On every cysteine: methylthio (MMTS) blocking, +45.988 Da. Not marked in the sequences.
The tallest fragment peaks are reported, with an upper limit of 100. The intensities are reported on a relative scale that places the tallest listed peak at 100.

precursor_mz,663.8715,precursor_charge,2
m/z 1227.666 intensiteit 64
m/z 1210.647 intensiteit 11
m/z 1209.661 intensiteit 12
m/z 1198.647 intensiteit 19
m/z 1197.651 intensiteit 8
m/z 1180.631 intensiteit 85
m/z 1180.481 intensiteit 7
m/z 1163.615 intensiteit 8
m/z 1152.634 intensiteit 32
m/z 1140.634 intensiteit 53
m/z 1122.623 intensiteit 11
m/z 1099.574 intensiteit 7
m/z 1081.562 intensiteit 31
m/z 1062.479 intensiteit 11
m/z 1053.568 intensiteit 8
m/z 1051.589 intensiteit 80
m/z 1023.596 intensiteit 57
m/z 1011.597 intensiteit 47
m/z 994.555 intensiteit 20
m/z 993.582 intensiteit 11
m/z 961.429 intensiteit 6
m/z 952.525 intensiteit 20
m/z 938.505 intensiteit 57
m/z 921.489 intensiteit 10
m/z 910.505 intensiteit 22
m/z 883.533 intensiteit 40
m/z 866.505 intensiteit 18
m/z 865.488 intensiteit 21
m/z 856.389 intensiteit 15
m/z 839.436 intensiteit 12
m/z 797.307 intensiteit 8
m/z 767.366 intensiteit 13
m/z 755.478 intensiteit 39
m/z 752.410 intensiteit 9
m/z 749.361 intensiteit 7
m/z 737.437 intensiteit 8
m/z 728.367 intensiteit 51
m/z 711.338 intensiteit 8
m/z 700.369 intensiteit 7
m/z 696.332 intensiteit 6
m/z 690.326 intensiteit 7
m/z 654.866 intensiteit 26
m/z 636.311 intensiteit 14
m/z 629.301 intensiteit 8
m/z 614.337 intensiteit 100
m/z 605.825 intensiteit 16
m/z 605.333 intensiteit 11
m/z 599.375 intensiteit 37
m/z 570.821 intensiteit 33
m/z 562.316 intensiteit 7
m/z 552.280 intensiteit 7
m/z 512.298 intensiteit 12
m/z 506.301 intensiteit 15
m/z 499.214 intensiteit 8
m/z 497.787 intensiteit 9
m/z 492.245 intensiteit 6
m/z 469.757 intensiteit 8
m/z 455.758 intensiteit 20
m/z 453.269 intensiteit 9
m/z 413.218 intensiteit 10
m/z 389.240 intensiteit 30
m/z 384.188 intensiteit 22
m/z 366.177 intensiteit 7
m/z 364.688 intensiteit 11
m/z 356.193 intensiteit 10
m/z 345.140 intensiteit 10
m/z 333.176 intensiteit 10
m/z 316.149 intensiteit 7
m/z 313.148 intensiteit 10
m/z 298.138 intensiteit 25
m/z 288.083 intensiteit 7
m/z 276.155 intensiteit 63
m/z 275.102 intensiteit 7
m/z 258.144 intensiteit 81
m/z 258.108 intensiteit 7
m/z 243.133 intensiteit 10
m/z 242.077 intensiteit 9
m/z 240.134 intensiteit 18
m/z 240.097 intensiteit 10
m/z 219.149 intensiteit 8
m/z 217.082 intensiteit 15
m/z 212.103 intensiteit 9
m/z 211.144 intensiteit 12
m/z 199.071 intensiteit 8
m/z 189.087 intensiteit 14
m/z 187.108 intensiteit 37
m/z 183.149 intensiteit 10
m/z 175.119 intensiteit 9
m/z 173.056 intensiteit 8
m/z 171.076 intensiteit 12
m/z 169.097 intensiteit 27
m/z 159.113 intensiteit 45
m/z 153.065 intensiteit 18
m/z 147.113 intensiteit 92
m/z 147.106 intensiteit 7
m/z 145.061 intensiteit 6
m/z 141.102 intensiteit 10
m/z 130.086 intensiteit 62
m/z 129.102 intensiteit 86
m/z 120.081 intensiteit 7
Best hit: VSEQQRPLLEK, 0.99
PTMs: none; Elemental formula: C57H99N17O19; Theoretical neutral mass: 1325.7303 Da; Precursor mass error: -1.4 ppm; Protein: Choline transporter-like protein (AXG93_2960s1450, A0A176WA35); Organism: Marchantia polymorpha; Measured neutral mass: 1325.728 Da; Order not shown by the fragments: none
Annotation: 129.102 is y1-18, 130.086 is y1-17, 147.113 is y1, 159.113 is a2, 169.097 is b2-18, 183.149 is internal-PL-28, 187.108 is b2, 189.087 is internal-SE-28, 199.071 is internal-SE-18, 211.144 is internal-PL, 217.082 is internal-SE, 240.097 is internal-EQ-18, 243.133 is internal-LE, 258.108 is internal-EQ, 258.144 is y2-18, 276.155 is y2, 298.138 is b3-18, 316.149 is b3, 345.140 is internal-SEQ, 364.688 is b6(2+), 389.240 is y3, 413.218 is b7(2+), 453.269 is internal-PLLE, 469.757 is b8(2+), 497.787 is y8-17(2+), 506.301 is y8(2+), 570.821 is y9(2+), 599.375 is y5, 605.333 is y10-18(2+), 605.825 is y10-17(2+), 614.337 is y10(2+), 654.866 is precursor-18(2+), 700.369 is a6, 711.338 is b6-17, 728.367 is b6, 755.478 is y6, 866.505 is y7-17, 883.533 is y7, 910.505 is a8, 938.505 is b8, 993.582 is y8-18, 1011.597 is y8, 1023.596 is a9, 1051.589 is b9, 1122.623 is y9-18, 1140.634 is y9, 1152.634 is a10, 1163.615 is b10-17, 1180.631 is b10, 1209.661 is y10-18, 1210.647 is y10-17, 1227.666 is y10

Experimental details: Origin (species): Marchantia polymorpha. enzyme=trypsin. Note that the data were acquired on Orbitrap Exploris 480 with HCD fragmentation.